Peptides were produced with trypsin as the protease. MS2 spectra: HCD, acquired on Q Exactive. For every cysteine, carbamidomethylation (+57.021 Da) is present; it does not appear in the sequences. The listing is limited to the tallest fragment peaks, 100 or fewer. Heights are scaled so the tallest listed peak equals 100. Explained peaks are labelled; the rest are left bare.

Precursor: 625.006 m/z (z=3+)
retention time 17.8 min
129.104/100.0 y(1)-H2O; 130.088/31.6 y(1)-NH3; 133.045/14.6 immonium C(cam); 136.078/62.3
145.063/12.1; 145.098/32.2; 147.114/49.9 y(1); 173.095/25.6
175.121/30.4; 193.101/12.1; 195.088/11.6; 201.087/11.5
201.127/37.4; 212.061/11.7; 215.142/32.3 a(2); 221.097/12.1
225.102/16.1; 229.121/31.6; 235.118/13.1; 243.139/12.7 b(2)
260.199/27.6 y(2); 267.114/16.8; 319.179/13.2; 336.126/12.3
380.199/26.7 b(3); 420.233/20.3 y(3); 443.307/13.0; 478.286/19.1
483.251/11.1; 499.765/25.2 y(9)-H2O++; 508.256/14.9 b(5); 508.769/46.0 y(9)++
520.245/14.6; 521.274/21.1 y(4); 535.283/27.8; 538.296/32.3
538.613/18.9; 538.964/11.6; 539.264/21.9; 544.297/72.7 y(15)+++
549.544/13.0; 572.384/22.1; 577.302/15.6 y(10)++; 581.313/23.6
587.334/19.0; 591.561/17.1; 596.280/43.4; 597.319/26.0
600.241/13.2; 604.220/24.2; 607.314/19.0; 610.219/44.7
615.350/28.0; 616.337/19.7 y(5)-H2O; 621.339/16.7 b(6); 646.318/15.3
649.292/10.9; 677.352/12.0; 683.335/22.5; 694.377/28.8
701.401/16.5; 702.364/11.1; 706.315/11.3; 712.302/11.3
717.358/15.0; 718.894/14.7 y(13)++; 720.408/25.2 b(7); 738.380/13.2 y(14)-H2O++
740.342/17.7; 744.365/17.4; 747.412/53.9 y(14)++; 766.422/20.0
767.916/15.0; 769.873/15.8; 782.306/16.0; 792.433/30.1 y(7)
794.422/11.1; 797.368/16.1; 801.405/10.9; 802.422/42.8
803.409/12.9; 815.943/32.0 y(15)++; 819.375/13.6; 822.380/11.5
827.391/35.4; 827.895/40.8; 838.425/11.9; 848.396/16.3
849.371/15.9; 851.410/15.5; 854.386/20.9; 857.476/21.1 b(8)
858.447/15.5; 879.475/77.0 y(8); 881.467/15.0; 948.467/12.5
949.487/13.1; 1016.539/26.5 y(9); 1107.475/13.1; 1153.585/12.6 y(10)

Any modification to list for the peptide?
No modification to report.

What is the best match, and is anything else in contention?
IEHGALVHHSGTITCLK, 99%